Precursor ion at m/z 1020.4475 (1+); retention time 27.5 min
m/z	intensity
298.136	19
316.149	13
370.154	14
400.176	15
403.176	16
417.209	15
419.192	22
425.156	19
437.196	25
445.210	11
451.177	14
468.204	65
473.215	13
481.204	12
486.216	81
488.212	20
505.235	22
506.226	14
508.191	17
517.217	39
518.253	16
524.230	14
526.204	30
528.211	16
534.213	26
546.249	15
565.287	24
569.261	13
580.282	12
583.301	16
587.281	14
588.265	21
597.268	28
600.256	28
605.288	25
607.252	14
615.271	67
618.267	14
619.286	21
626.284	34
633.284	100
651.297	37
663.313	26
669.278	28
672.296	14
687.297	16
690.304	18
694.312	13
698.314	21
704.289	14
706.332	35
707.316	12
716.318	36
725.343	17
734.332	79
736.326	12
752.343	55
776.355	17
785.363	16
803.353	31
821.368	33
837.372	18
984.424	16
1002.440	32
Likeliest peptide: DTVSTFTSY (prob. 99%)
Bonds covered: 5 of 8 | Protein match: 26S proteasome non-ATPase regulatory subunit 6 (PSMD6, Q15008) | Position in protein: 203-211 | Protein's organism: Homo sapiens | Measured neutral mass: 1019.440 Da
Fragment assignments: {"370.154": "y3", "517.217": "y4", "618.267": "y5", "316.149": "b3", "403.176": "b4", "651.297": "b6", "752.343": "b7", "600.256": "y5-H2O", "687.297": "y6-H2O", "486.216": "b5-H2O", "633.284": "b6-H2O", "734.332": "b7-H2O", "821.368": "b8-H2O", "1002.440": "precursor-H2O", "437.196": "internal-STFT"}

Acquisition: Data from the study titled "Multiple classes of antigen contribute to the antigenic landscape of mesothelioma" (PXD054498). The sample was taken from Homo sapiens. Recorded for this sample: material: pleural effusion cells; clinical group: epithelioid malignant pleural mesothelioma; extract: HLA class I peptides (W6/32 immunoprecipitation). No protease was added before measurement. Acquisition instrument: Bruker Daltonics timsTOF series.